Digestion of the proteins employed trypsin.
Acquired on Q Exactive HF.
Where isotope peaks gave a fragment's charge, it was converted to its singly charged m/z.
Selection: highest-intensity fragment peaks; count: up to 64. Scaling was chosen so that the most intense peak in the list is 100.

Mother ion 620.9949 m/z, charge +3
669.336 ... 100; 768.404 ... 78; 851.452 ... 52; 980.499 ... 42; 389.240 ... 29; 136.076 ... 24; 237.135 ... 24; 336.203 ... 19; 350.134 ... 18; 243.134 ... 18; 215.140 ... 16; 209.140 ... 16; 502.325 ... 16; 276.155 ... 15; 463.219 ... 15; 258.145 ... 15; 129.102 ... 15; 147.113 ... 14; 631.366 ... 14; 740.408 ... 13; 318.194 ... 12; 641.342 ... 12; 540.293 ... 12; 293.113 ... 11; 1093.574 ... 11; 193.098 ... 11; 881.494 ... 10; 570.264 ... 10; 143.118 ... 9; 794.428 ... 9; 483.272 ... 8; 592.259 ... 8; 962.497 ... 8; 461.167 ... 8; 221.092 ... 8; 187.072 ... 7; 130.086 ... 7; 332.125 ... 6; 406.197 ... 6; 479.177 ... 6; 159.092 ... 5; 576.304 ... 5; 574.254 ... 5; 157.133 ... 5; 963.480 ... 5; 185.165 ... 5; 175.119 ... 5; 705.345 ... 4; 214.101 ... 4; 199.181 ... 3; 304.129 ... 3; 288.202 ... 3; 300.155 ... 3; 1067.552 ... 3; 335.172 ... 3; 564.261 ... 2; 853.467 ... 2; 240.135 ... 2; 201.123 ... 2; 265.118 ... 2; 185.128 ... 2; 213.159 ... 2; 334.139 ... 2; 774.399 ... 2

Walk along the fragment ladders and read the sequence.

Taking the precursor at m/z 620.9949 with its charge of 3+, we get a neutral mass of 1859.963 Da.

y ladder, read from the C-terminal end, beginning with water plus a proton (19.018):
y1 147.113: +128.095 = K
y2 276.155: +129.042 = E
y3 389.240: +113.085 = L/I
y4 502.325: +113.085 = L/I
y5 631.366: +129.041 = E
y6 794.428: +163.062 = Y
y7 851.452: +57.024 = G
y8 980.499: +129.047 = E
y9 1093.574: +113.075 = L/I
What is left from the last y ion to MH+: 767.40 = unidentified residues

Series: b; read from: N-terminus; start: a proton (1.007):
b2 237.135: +236.128 = a gap that could be H + V
b3 336.203: +99.068 = V
b4 483.272: +147.069 = F
b5 540.293: +57.021 = G
b6 669.336: +129.043 = E
b7 768.404: +99.068 = V
b8 881.494: +113.090 = L/I
b10 1067.552: +186.058 = a gap that could be A + D, or E + G

That gives <gap 236.128>VFGEVLEGYELLEK; these steps do not settle the rest. Read L as L or I.

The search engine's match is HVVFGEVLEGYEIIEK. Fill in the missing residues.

HV accounts for the 236.128 gap (calc. 236.127).
The whole peptide comes to 1859.967 Da, against 1859.963 measured.

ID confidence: secure, 99%
Fragment annotation: y1 (147.113) | y2 (276.155) | y3 (389.240) | y4 (502.325) | y5 (631.366) | y6 (794.428) | y7 (851.452) | y8 (980.499) | y9 (1093.574) | b2 (237.135) | b3 (336.203) | b4 (483.272) | b5 (540.293) | b6 (669.336) | b6++ (335.172) | b7 (768.404) | b8 (881.494) | b10 (1067.552) | y1-H2O (129.102) | y1-NH3 (130.086) | y2-H2O (258.145) | b3-H2O (318.194) | a2 (209.140) | a6 (641.342) | a7 (740.408) | internal VL-CO (185.165) | internal GE (187.072) | internal GY-CO (193.098) | internal VL (213.159) | internal LE-CO (215.140) | internal GY (221.092) | internal LE (243.134) | internal YE-CO (265.118) | internal YE (293.113) | internal LEG (300.155) | internal EGY-H2O (332.125) | internal FGE (334.139) | internal EGY (350.134) | internal YEI (406.197) | internal LEGY (463.219) | internal EGYE (479.177) | imm(Y) (136.076)